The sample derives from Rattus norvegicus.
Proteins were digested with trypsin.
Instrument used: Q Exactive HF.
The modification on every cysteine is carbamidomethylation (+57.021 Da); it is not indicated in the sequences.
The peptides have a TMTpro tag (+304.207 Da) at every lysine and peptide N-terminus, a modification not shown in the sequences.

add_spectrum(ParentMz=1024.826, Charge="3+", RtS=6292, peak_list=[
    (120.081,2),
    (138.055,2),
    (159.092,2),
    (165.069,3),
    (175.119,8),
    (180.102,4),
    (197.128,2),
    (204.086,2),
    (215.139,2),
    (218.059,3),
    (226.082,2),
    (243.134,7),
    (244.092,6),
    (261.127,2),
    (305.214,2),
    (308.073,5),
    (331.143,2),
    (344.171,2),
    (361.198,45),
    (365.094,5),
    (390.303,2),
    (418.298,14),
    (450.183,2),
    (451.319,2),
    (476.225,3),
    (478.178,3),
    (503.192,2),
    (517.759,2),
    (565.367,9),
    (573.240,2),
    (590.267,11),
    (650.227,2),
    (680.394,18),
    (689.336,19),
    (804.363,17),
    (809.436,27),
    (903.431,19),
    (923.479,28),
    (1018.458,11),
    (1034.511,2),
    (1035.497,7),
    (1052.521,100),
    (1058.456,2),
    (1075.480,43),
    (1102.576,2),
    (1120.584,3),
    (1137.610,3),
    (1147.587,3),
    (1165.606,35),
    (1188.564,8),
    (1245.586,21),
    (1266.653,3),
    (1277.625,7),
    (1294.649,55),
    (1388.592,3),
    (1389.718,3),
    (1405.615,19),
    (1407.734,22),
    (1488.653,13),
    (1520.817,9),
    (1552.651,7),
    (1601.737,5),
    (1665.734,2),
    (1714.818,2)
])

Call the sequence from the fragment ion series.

The precursor m/z of 1024.826 at charge 3+ translates to a neutral mass of 3071.456 Da.

y series, read from the C-terminus, beginning at water plus a proton (19.018):
y1 175.119: +156.101 = R
y2 361.198: +186.079 = W
y3 476.225: +115.027 = D
y4 590.267: +114.042 = N
y5 689.336: +99.069 = V
y6 804.363: +115.027 = D
y7 903.431: +99.068 = V
y8 1018.458: +115.027 = D
y9 1075.480: +57.022 = G
y10 1188.564: +113.084 = L/I
y11 1245.586: +57.022 = G
y12 1405.615: +160.029 = C(+57.02)
y13 1552.651: +147.036 = M(+15.99)
y14 1665.734: +113.083 = L/I
The last y ion falls 1406.73 short of MH+, which corresponds to an unread stretch

From a start of one proton (1.007), the b ions read from the N-terminal end:
b1 418.298: +417.291 = L/I with the terminal +304.21
b2 565.367: +147.069 = F
b3 680.394: +115.027 = D
b4 809.436: +129.042 = E
b5 923.479: +114.043 = N
b6 1052.521: +129.042 = E
b7 1165.606: +113.085 = L/I
b8 1294.649: +129.043 = E
b9 1407.734: +113.085 = L/I
b10 1520.817: +113.083 = L/I

The peptide that matches is IFDENELELLM(ox)CGLGDVDVNDWR, with a calculated mass of 3071.454 Da. The ladders do not distinguish L from I.

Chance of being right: 99%
Fragment annotation:
y1 175.12
y2 361.20
y3 476.23
y4 590.27
y5 689.34
y6 804.36
y7 903.43
y8 1018.46
y9 1075.48
y10 1188.56
y11 1245.59
y12 1405.62
y13 1552.65
y14 1665.73
b1 418.30
b2 565.37
b3 680.39
b4 809.44
b5 923.48
b6 1052.52
b7 1165.61
b8 1294.65
b9 1407.73
b10 1520.82
y2-NH3 344.17
y4-NH3 573.24
y9-NH3 1058.46
y12-NH3 1388.59
y13-CH4SO 1488.65
y14-CH4SO 1601.74
y15-CH4SO 1714.82
b6-H2O 1034.51
b6-NH3 1035.50
b7-H2O 1147.59
b8-NH3 1277.63
b9-H2O 1389.72
a1 390.30
a7 1137.61
a8 1266.65
int(EL-CO) 215.14
int(CG) 218.06
int(EN-H2O) 226.08
int(EL) 243.13
int(EN) 244.09
int(LM(ox)) 261.13
int(M(ox)C) 308.07
int(CGL) 331.14
int(M(ox)CG) 365.09
int(LM(ox)CG) 478.18
immonium F 120.08
immonium W 159.09
cleaved tag 305.21